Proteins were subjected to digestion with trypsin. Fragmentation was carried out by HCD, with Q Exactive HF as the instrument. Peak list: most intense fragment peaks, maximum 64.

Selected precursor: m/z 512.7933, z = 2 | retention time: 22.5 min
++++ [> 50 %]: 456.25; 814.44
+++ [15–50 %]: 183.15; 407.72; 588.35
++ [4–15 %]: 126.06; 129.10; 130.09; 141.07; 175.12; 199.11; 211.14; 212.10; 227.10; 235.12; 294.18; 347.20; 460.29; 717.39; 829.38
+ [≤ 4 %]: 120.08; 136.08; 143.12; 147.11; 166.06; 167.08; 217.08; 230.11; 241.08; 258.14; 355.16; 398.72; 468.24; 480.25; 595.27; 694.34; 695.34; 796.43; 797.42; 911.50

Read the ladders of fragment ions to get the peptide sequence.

The precursor has m/z 512.7933 and charge 2+, which gives a neutral mass of 1023.572 Da.

Reading from the C-terminal end, the y series starts at water plus a proton (19.018):
y1 175.12: +156.10 = R
y3 347.20: +172.08 = a gap that could be A + T
y4 460.29: +113.09 = L/I
y5 588.35: +128.06 = Q
y6 717.39: +129.04 = E
y7 814.44: +97.05 = P
y8 911.50: +97.06 = P
From: last y ion; to: whole peptide (MH+); difference: 113.08 = L/I

Sequence with mass gaps: LPPEQL[gap 172.08]R. I and L are not distinguished.

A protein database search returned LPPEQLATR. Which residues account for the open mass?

172.08 = AT (calculated 172.085)
Total: 1023.571 Da calculated, 1023.572 Da from the precursor.

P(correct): 0.99
Ions assigned: 175.12 is y1; 183.15 is a2; 199.11 is PE-28 internal; 211.14 is b2; 227.10 is PE internal; 347.20 is y3; 355.16 is PEQ internal; 398.72 is y7-18^2; 407.72 is y7^2; 456.25 is y8^2; 460.29 is y4; 468.24 is PEQL internal; 588.35 is y5; 717.39 is y6; 796.43 is y7-18; 797.42 is y7-17; 814.44 is y7; 911.50 is y8